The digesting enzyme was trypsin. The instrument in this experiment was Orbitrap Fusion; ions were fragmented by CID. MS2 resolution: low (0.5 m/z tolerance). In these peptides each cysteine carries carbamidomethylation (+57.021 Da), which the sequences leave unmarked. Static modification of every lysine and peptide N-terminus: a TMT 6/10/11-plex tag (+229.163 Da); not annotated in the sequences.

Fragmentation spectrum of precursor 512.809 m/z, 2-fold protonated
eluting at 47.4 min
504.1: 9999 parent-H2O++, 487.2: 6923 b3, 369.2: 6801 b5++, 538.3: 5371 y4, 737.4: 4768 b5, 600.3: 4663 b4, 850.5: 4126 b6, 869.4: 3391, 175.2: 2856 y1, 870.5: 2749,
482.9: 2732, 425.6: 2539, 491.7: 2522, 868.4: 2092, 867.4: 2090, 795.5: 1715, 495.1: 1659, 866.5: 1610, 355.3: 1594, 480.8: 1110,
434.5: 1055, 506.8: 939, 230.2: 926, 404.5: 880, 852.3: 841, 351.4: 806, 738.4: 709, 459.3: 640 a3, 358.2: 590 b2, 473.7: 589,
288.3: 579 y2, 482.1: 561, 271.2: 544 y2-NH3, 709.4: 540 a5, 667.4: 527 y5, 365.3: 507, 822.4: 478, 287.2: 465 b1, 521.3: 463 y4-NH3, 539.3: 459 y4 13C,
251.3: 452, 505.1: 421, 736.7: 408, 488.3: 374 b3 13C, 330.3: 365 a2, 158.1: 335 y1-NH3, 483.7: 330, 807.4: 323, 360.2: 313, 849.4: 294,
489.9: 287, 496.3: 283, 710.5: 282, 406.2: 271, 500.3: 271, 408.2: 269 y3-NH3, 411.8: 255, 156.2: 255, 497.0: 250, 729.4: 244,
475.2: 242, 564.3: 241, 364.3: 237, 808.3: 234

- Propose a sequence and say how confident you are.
  GAELHLR (99%)